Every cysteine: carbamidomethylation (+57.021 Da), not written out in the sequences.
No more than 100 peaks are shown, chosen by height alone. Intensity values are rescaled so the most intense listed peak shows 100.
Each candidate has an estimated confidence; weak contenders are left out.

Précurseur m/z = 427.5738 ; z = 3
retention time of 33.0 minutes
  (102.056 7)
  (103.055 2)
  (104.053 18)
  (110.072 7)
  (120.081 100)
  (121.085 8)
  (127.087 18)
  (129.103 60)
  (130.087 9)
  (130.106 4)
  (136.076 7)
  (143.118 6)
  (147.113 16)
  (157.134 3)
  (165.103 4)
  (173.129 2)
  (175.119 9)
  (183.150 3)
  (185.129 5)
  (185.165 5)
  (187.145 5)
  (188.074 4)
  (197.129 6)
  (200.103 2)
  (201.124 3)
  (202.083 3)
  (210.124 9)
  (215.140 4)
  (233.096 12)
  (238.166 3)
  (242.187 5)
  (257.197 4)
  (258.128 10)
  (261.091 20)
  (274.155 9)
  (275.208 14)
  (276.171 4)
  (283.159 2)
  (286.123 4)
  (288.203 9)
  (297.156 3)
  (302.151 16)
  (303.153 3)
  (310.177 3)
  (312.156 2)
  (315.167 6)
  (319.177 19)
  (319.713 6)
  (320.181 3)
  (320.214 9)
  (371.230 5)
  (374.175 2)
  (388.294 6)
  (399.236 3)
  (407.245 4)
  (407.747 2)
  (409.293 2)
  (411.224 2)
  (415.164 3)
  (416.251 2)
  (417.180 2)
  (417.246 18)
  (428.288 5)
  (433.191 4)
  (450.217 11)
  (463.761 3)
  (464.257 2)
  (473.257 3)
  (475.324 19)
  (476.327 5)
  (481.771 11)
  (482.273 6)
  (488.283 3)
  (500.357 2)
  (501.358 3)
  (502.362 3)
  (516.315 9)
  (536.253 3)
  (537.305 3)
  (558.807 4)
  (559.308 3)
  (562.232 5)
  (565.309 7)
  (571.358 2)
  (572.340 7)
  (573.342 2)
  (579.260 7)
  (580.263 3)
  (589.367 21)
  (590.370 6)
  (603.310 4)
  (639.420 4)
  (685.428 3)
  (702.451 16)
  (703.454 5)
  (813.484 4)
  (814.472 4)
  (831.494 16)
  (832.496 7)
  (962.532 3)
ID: [Carbamyl]-FKMEINSLKK
Chance of being right: 90%
Close rivals: none close
Calculated monoisotopic mass: 1279.6958 Da
Bond coverage: 8 of 9
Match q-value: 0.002
Order not fixed by the main ion series: F1-K2
Ions assigned: [(102.056, "imm(E)"), (104.053, "imm(M)"), (120.081, "imm(F)"), (121.085, "imm(F) isotope"), (129.103, "y1-18"), (130.087, "y1-17"), (130.106, "y1-18 isotope"), (147.113, "y1"), (173.129, "int. SL-28"), (201.124, "int. SL"), (202.083, "int. NS"), (233.096, "int. ME-28"), (238.166, "y4^2+"), (242.187, "int. LK"), (257.197, "y2-18"), (261.091, "int. ME"), (275.208, "y2"), (297.156, "int. INS-18"), (302.151, "b2-17"), (303.153, "b2-17 isotope"), (315.167, "int. INS"), (319.177, "b2"), (320.181, "b2 isotope"), (374.175, "int. MEI"), (388.294, "y3"), (407.245, "y7-18^2+"), (407.747, "y7-18^2+ isotope"), (416.251, "y7^2+"), (433.191, "b3-17"), (450.217, "b3"), (473.257, "y8-17^2+"), (475.324, "y4"), (476.327, "y4 isotope"), (481.771, "y8^2+"), (482.273, "y8^2+ isotope"), (537.305, "y9-17^2+"), (562.232, "b4-17"), (571.358, "y5-18"), (572.340, "y5-17"), (573.342, "y5-17 isotope"), (579.260, "b4"), (580.263, "b4 isotope"), (589.367, "y5"), (590.370, "y5 isotope"), (685.428, "y6-17"), (702.451, "y6"), (703.454, "y6 isotope"), (813.484, "y7-18"), (814.472, "y7-17"), (831.494, "y7"), (832.496, "y7 isotope"), (962.532, "y8")]

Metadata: Organism of origin: Actinia fragacea. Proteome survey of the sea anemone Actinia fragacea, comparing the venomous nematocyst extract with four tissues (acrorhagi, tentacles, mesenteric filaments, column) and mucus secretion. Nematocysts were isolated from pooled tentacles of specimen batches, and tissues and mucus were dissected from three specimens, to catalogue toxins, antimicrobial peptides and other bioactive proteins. Protein digestion was performed with trypsin. Precursors were fragmented using HCD; instrument: Q Exactive HF.